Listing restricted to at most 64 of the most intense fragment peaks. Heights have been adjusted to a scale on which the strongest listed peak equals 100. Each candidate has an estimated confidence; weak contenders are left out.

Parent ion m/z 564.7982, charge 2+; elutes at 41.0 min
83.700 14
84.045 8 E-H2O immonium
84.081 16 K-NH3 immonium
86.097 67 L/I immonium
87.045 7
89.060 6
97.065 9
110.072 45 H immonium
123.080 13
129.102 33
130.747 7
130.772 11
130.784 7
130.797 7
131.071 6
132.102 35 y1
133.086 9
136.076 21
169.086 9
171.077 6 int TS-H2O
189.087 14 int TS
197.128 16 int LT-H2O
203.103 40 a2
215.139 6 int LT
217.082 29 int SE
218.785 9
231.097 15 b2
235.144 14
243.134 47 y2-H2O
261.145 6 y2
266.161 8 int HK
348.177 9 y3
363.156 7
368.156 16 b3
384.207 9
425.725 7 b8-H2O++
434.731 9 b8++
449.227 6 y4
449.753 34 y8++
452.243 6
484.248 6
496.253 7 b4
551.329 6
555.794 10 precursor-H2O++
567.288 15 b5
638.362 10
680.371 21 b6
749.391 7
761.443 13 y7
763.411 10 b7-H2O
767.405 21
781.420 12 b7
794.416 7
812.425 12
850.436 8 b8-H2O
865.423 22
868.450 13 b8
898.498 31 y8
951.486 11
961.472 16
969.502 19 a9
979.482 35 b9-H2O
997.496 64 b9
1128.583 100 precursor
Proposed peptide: TEHKALTSEI
Confidence in the match: 99%
Other contenders: none close
Monoisotopic mass: 1127.5823 Da | Explained intensity: 71% | Bond coverage: 8 of 9 | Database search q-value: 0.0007 | Protein match: Dolichyl-diphosphooligosaccharide--protein glycosyltransferase subunit 1 (RPN1, P04843) | Location: 521-530 | Taxon: Homo sapiens | Stretches of unproven order: T1-E2

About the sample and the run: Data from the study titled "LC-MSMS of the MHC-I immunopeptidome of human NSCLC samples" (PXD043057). Taxonomy: Homo sapiens. Was there a digestion step? No, the peptides were measured without protease treatment. MS instrument: orbitrap.